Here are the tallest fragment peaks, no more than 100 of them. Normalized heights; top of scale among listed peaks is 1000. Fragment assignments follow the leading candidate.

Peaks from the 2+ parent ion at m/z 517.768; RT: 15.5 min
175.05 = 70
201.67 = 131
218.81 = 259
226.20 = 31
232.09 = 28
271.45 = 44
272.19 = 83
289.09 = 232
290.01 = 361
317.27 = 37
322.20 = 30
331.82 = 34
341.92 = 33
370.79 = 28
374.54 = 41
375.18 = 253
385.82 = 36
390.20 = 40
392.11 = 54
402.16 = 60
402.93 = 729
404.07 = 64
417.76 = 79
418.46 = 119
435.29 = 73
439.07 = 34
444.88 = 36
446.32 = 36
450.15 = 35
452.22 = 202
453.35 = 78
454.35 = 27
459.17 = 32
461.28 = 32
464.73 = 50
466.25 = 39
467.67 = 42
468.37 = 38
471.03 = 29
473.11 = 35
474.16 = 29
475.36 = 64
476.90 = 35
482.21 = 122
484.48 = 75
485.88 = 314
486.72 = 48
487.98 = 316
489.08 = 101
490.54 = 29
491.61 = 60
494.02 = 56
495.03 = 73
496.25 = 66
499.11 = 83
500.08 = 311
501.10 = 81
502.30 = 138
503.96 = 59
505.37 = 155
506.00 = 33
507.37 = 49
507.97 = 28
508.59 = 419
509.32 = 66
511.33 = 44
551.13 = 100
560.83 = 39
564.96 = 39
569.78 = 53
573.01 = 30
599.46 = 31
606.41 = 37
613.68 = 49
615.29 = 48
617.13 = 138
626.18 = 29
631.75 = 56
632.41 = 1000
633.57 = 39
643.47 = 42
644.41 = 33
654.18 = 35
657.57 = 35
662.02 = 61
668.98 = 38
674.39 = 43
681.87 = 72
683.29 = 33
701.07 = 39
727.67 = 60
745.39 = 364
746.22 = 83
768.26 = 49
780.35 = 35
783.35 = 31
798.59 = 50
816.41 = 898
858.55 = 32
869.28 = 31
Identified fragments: y1 +R at 175.05 | y2 +N at 289.09 | y5 +LTE at 632.41 | y6 +I at 745.39 | y7 +A at 816.41 | y8++ +M[+15.9949] at 482.21 | b2 +AM[+15.9949] at 218.81 | b3 +A at 290.01 | b4 +I at 402.93 | b6 +LT at 617.13 | a4 at 375.18 | b3-H2O or y2-NH3 at 272.19 | parent-H2O++ at 508.59 | b4 isotope at 404.07 | y5 isotope at 633.57
First choice: AM[+15.9949]AILTENR
Posterior probability: 0.99
Calculated mass: 1033.5226 Da
Explained intensity: 49%
Cleavages seen: 7 of 8
Taxon: Akkermansia muciniphila
Residues the ladder does not order: L5-T6

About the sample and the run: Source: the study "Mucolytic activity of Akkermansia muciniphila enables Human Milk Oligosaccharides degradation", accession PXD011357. Sample: Akkermansia muciniphila ATCC BAA-835. Conditions of this sample: strain: Muc T (ATCC BAA-835); material: cells; genotype: wild type; medium: basal medium with 0.5% purified mucin; time: 15 h. The proteins were cleaved with trypsin. How were the spectra acquired? On LTQ Orbitrap, using CID. Expect fragment mass errors of up to 0.5 m/z.